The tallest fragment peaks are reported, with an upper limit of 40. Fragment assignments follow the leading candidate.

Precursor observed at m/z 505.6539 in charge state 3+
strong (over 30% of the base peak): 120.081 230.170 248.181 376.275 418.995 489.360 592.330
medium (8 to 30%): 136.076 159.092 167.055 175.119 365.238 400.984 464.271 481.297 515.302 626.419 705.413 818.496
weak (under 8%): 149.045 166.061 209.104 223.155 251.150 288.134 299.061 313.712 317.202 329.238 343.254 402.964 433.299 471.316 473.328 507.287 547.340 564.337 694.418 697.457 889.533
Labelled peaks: 376.275 y1; 489.360 y2; 626.419 y3; 313.712 y3++; 697.457 y4; 317.202 b1; 464.271 b2; 592.330 b3; 705.413 b4; 818.496 b5; 889.533 b6; 564.337 a3; 209.104 AH internal; 223.155 HL-CO internal; 251.150 HL internal; 120.081 Imm-F; 230.170 cleaved tag
Likeliest peptide: (+229.16)-SFQIIAHLK(+229.16)
Probability correct: 0.99
Next best: -
Modifications: a TMT 6/10/11-plex tag on the N-terminus and a TMT 6/10/11-plex tag on K9
Chemical formula: C66[13C]8H121N15[15N]2O16
Theoretical neutral mass: 1513.9386 Da
Error: +0.8 ppm
Cleavages seen: 8 of 8
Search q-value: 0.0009
Protein match: Inhibitor of nuclear factor kappa-B kinase-interacting protein (IKBIP, Q70UQ0)
Position in protein: 112-120

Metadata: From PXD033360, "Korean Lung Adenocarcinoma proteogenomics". This one is from Homo sapiens. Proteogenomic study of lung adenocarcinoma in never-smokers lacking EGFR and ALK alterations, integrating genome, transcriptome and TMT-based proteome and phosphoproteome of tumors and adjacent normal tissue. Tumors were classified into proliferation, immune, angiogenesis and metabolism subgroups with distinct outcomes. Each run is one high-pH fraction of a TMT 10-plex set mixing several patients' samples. The sample: material: lung tissue; clinical group: never-smoker lung adenocarcinoma without EGFR or ALK alteration; extract: tryptic peptides, high-pH reversed-phase fraction, global proteome; fraction: 18. Enzyme: trypsin. Acquired on Q Exactive with HCD.